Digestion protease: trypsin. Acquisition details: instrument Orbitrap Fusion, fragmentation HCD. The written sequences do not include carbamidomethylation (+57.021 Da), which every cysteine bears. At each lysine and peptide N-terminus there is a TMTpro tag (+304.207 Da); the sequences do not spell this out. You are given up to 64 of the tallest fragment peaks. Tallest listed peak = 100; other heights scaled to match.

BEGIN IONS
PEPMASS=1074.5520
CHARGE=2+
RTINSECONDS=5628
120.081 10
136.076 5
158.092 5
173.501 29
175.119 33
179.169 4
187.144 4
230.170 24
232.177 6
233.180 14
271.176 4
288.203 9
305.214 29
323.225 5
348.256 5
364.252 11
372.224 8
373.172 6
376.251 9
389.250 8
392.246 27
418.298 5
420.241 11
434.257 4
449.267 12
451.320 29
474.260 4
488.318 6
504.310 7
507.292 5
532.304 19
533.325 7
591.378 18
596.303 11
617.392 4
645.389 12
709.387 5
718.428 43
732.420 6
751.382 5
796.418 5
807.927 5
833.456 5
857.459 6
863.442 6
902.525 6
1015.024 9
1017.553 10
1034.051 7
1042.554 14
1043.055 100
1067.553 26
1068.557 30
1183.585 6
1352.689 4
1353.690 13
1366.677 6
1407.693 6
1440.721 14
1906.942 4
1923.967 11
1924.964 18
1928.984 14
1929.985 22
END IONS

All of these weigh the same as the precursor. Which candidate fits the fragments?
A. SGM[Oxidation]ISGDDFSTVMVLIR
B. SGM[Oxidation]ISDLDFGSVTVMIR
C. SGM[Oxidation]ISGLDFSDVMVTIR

Option C. Matching b and y ions: 8 for A, 9 for B and 13 for C.

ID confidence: 99%
What each peak is:
120.081 F immonium
158.092 y1-NH3
175.119 y1
271.176 y2-NH3
288.203 y2
305.214 tag ion
364.252 a1
372.224 y3-NH3
373.172 SGLD internal
389.250 y3
392.246 b1
449.267 b2
488.318 y4
532.304 b3-CH4SO
596.303 b3
645.389 b4-CH4SO
709.387 b4
718.428 y6
732.420 b5-CH4SO
796.418 b5
833.456 y7
902.525 b7-CH4SO
1017.553 b8-CH4SO
1042.554 precursor-CH4SO++
1067.553 y9
1068.557 y9 13C
1352.689 y12
1366.677 b11-CH4SO